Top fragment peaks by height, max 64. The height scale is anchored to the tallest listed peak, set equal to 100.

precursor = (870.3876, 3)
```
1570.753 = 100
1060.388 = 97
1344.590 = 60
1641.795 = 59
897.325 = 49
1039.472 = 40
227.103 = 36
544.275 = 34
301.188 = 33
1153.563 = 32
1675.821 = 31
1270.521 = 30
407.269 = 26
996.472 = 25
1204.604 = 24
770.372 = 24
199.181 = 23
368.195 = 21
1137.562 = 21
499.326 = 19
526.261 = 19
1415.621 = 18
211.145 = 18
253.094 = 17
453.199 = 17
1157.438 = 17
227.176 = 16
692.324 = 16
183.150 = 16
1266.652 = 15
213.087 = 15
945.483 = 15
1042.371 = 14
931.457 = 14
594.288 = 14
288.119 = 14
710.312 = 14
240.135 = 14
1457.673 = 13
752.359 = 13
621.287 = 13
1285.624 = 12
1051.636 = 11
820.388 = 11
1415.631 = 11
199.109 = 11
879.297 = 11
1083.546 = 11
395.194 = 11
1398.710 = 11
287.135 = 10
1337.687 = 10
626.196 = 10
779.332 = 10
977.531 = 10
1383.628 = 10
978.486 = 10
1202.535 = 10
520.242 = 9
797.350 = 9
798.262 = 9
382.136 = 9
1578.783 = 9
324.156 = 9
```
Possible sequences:
1. EDHDEN(+0.98)GVYPLLTEPEPEPAAQTG	fairly confident, 85%
Mods: deamidation on N6
Molecular formula: C112H165N27O45
Backbone bonds with an ion: 11 of 23
Organism: Streptomyces rimosus
Precursor neutral mass: 2608.141 Da
Assigned peaks: 240.135 is internal PAA, 287.135 is y3-18, 288.119 is y3-17, 324.156 is internal PEP, 368.195 is internal PAAQ, 382.136 is b3, 395.194 is internal PEPA, 453.199 is internal EPEP, 526.261 is y6-18, 544.275 is y6, 594.288 is internal PEPAAQ, 621.287 is internal PEPEPA, 626.196 is b5, 752.359 is y8-18, 770.372 is y8, 798.262 is b7, 897.325 is b8, 996.472 is y10, 1042.371 is b9-18, 1060.388 is b9, 1157.438 is b10, 1270.521 is b11, 1383.628 is b12

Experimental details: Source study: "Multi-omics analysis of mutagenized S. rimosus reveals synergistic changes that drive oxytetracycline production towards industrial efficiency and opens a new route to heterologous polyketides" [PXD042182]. In terms of species, the sample is from Streptomyces rimosus subsp. rimosus. Conditions of this sample: material: cells. Digestion: trypsin. The measurements were made on Q Exactive HF. Charge deconvolution was applied to those fragments whose charge was readable.